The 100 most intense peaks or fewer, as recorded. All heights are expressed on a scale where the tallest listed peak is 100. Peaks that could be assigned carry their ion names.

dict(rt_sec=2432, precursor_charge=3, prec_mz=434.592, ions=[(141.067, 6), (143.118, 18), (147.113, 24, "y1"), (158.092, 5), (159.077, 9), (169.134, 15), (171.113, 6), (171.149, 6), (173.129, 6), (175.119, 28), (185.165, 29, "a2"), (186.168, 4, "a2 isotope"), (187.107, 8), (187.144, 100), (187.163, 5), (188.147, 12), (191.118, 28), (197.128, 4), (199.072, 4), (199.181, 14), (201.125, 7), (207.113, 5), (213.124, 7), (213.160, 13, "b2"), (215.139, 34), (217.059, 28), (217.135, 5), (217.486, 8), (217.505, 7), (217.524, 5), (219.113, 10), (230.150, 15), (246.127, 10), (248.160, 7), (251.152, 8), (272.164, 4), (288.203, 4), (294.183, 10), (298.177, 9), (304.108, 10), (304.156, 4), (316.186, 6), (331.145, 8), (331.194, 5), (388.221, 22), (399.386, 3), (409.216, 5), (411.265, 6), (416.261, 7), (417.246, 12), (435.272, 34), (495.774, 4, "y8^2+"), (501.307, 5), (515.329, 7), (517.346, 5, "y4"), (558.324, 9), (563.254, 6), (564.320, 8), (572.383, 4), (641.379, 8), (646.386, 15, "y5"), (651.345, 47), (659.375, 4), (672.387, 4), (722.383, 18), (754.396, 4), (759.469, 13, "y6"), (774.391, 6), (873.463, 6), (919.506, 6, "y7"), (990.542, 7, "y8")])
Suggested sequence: IVVAC(cam)IETLRK (confidence 90%)
PTMs: carbamidomethylation on C5
Formula: C57H104N16O16S
Backbone bonds with an ion: 7 of 10
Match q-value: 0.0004
Protein's organism: Bos taurus
Order not shown by the fragments: I1-V2, T8-R10

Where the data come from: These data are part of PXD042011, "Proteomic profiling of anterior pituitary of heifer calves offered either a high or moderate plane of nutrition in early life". Organism of origin: Bos taurus. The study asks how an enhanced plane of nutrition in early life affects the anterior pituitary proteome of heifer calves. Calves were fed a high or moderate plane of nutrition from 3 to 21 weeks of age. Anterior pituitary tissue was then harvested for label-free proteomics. Conditions of this sample: material: anterior pituitary; time: 21 weeks of age. Digestion protease: trypsin. Precursors were fragmented using HCD; instrument: Q Exactive HF.